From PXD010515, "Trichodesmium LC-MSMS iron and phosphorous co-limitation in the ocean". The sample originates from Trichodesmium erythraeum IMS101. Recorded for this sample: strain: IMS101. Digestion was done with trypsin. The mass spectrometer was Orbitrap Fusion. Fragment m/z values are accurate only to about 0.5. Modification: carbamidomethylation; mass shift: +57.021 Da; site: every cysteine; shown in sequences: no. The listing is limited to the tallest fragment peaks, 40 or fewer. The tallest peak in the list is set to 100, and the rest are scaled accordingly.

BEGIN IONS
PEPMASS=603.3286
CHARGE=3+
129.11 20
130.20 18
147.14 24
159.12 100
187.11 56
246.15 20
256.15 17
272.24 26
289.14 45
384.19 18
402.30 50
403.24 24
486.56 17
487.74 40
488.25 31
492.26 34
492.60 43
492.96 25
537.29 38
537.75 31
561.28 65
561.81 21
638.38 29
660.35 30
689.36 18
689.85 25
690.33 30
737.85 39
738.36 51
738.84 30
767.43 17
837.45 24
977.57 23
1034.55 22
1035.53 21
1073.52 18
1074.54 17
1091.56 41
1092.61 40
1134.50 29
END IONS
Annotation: {"129.11": "y1-H2O", "147.14": "y1", "159.12": "a2", "187.11": "b2", "272.24": "y3-NH3", "289.14": "y3", "384.19": "y7^2 or y4-H2O", "402.30": "y4", "488.25": "b5", "492.60": "y15^3", "561.28": "a6", "638.38": "y6", "689.85": "y14^2", "738.36": "y15^2", "767.43": "y7", "977.57": "y9", "1034.55": "y10", "1091.56": "y11"}
Best hit: SVFPGTQGGPLEHVIAAK, confident
Mods: none; Calculated monoisotopic mass: 1806.9628 Da; Bond coverage: 12 of 17; Organism: Trichodesmium erythraeum; Stretches of unproven order: S1-V2, T6-Q7, P10-L11, H13-V14